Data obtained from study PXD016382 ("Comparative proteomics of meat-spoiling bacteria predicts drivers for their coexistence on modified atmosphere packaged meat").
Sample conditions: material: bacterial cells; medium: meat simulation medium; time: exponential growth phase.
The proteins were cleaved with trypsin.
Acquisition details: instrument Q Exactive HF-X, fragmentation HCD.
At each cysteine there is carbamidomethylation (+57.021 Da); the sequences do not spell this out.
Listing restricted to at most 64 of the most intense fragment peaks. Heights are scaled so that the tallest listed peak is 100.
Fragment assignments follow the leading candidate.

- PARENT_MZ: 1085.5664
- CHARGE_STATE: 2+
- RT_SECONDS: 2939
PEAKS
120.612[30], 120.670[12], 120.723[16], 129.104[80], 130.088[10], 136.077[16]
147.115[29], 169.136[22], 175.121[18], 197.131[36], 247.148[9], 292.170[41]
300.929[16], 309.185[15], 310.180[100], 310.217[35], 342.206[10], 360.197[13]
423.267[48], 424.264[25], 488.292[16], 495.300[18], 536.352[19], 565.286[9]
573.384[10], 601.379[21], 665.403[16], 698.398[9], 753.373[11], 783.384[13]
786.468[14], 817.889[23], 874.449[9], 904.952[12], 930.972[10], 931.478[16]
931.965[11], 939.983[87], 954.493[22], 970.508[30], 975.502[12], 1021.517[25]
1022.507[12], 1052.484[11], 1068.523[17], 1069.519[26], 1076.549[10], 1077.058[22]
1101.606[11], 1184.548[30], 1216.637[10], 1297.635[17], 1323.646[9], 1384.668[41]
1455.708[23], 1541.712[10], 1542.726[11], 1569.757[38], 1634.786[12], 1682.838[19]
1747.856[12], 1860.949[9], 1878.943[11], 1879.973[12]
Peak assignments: 147.12 is y1; 310.18 is y2; 423.27 is y3; 536.35 is y4; 665.40 is y5; 954.49 is y8; 1069.52 is y9; 1184.55 is y10; 1297.64 is y11; 1384.67 is y12; 1455.71 is y13; 1569.76 is y14; 1682.84 is y15; 1878.94 is y17; 939.98 is y17++; 1021.52 is y18++; 292.17 is b2; 488.29 is b4; 601.38 is b5; 786.47 is b7; 1101.61 is b10; 1216.64 is b11; 753.37 is b14++; 1634.79 is b15; 817.89 is b15++; 1747.86 is b16; 1860.95 is b17; 930.97 is b17++; 129.10 is y1-H2O; 130.09 is y1-NH3; 1052.48 is y9-NH3; 931.48 is y17-NH3++; 698.40 is b6-NH3; 573.38 is a5; 1077.06 is p-NH3++; 169.14 is internal PV-CO; 197.13 is internal PV; 310.22 is internal PVL; 360.20 is internal YPV; 424.26 is internal PVLN; 495.30 is internal PVLNA; 136.08 is imm(Y)
Assignment: KYPVLNASIDDSSDEIIYK (99%)
Modifications: none; Chemical formula: C97H152N22O34; Precursor error: +15.7 ppm; Matched intensity: 78%; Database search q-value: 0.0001; Stretches of unproven order: P3-V4, S12-D14